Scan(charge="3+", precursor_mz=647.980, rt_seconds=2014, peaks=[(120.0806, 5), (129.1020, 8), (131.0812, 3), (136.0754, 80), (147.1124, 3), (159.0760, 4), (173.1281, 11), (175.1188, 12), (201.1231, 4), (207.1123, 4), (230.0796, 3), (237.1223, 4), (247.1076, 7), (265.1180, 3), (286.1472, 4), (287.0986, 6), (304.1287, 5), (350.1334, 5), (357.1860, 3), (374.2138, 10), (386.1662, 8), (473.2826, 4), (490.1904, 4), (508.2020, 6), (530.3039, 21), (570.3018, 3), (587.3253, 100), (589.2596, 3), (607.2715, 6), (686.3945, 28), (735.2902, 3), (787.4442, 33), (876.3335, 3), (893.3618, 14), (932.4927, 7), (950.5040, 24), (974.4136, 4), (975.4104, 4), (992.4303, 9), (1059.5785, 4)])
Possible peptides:
* ASYGEVGNDVYTVGGVAQR	high, 99%
Modifications: none
Calculated monoisotopic mass: 1940.9228 Da
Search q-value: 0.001
Measured neutral mass: 1940.918 Da
Ion assignments:
- 131.08: a2
- 136.08: Imm-Y
- 159.08: b2
- 173.13: internal TV-CO
- 175.12: y1
- 201.12: internal TV
- 237.12: internal YT-CO
- 247.11: internal YT-H2O
- 265.12: internal YT
- 286.15: y2-NH3
- 287.10: internal GND
- 304.13: b3-H2O
- 350.13: internal YGE
- 357.19: y3-NH3
- 374.21: y3
- 386.17: internal VGND
- 473.28: y4
- 490.19: b5-H2O
- 508.20: b5
- 530.30: y5
- 570.30: y6-NH3
- 587.33: y6
- 589.26: b6-H2O
- 607.27: b6
- 686.39: y7
- 787.44: y8
- 876.33: b9-NH3
- 893.36: b9
- 932.49: y9-H2O
- 950.50: y9
- 974.41: b10-H2O
- 975.41: b10-NH3
- 992.43: b10

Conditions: The proteins were cleaved with trypsin. Note that the data were acquired on Q Exactive HF with HCD fragmentation.